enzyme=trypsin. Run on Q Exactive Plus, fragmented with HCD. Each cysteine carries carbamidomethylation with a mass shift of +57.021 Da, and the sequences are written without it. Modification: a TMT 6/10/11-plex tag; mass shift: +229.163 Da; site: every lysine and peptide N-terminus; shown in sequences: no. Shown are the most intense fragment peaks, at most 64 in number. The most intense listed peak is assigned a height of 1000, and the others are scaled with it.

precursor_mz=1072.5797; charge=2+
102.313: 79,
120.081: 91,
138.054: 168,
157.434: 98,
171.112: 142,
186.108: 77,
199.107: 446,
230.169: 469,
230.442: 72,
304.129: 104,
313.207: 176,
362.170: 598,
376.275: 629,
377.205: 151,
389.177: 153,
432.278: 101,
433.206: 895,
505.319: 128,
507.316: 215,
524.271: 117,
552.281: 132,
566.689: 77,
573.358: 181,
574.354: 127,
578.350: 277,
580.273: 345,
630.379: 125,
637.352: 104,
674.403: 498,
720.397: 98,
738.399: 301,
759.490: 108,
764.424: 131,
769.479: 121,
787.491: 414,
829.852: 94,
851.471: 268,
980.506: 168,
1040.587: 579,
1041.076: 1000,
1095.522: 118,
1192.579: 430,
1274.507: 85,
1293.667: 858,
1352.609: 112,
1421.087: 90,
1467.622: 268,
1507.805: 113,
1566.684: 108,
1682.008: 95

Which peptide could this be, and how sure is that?
M(ox)FLTIPSLSSTSEEK
ID confidence: very strong, 99%

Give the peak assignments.
F immonium	120.081
intact tag	230.169
y1	376.275
b1	377.205
y2	505.319
b2	524.271
b3-CH4SO	573.358
b3	637.352
b4-CH4SO	674.403
b4-H2O	720.397
b4	738.399
b5-CH4SO	787.491
y10	1293.667
y12	1507.805